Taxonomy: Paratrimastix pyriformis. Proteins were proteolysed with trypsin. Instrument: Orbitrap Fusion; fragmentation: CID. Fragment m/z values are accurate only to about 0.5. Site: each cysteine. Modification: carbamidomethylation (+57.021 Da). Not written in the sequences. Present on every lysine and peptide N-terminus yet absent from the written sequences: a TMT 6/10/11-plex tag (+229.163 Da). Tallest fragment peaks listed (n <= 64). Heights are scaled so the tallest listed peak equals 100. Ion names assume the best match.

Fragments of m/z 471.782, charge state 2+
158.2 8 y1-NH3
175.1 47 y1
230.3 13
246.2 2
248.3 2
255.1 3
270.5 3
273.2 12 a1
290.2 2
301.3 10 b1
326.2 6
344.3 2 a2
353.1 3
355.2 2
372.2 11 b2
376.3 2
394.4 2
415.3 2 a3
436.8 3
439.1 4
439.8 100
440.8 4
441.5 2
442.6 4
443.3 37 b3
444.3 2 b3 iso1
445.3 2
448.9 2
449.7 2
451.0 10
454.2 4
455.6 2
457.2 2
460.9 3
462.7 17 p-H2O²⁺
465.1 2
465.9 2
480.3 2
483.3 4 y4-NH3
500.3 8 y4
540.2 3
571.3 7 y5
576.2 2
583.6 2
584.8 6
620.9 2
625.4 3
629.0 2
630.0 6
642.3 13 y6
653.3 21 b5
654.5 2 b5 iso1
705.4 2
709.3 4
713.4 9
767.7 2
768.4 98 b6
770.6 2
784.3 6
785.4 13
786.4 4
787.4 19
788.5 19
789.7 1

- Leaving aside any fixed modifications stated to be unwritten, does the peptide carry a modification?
  No modifications to list.

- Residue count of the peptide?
  7 residues in total.

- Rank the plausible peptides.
  AAAPLDR
Confidence: secure